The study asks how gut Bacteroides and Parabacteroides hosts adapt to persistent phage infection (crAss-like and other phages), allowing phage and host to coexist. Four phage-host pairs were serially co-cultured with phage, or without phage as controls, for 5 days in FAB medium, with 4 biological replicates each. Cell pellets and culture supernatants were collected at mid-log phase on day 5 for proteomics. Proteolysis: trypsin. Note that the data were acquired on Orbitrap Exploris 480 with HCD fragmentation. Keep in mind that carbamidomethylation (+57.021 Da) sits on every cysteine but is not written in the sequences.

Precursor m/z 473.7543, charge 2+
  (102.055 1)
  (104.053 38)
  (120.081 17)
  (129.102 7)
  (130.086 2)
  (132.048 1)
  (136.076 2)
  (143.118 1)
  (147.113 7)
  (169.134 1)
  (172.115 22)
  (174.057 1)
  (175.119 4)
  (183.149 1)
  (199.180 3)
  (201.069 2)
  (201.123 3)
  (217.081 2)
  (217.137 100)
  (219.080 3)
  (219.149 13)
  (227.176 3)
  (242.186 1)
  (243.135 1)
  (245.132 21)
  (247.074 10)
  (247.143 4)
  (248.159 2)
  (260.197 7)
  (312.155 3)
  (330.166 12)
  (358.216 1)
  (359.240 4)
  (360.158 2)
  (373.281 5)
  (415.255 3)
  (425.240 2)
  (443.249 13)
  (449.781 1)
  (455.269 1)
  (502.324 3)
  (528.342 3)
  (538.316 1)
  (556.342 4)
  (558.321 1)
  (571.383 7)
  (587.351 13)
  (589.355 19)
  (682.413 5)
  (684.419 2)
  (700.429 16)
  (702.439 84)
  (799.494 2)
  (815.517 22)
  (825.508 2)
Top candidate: MDILDIAR 0.45 or MDILDLAR 0.45
I/L variants: identical fragment masses.
Ions assigned (first sequence): M immonium (104.05); y1+ (175.12); a2+ (219.08); b2+ (247.07); y3+ (359.24); b3+ (360.16); y5+ (587.35); y6+ (700.43)
Likely interfering peptide: MILSELLK [z=2] - y1+ (147.11); b2+ (245.13); y2+ (260.20); b3+ (358.22); y3+ (373.28); y4+ (502.32); y5+ (589.36); y6+ (702.44)